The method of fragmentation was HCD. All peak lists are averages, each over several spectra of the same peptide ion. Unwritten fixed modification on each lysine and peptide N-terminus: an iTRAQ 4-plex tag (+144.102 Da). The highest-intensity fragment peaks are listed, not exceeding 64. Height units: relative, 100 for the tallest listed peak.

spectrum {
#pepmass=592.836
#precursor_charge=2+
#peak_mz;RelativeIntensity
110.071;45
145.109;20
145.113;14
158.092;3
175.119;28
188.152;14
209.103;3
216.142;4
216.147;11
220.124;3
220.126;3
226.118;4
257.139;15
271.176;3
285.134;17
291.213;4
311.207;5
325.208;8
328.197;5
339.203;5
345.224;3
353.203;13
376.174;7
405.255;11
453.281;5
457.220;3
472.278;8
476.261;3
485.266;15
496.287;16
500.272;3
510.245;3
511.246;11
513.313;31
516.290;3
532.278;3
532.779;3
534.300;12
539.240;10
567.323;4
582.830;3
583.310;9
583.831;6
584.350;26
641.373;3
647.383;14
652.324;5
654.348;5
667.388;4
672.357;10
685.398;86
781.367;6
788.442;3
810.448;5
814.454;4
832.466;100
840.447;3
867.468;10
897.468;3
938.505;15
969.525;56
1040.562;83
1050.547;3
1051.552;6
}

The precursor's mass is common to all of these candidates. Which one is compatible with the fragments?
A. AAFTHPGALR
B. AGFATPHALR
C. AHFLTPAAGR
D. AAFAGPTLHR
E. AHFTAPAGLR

Candidate E.

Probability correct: 0.99
Assignments: [(110.071, "Imm-H"), (145.109, "cleaved tag"), (158.092, "y1-NH3"), (175.119, "y1"), (188.152, "a1"), (216.147, "b1"), (226.118, "internal PAG"), (257.139, "internal HF-CO"), (271.176, "y2-NH3"), (285.134, "internal HF"), (325.208, "a2"), (328.197, "y3-NH3"), (339.203, "internal PAGL"), (345.224, "y3"), (353.203, "b2"), (457.220, "internal HFTA"), (472.278, "a3"), (476.261, "y9-H2O++"), (485.266, "y9++"), (496.287, "y5-NH3"), (500.272, "b3"), (513.313, "y5"), (567.323, "y6-NH3"), (583.310, "b4-H2O"), (583.831, "prec-H2O++"), (584.350, "y6"), (654.348, "b5-H2O"), (667.388, "y7-H2O"), (672.357, "b5"), (685.398, "y7"), (814.454, "y8-H2O"), (832.466, "y8"), (840.447, "b7"), (897.468, "b8"), (969.525, "y9")]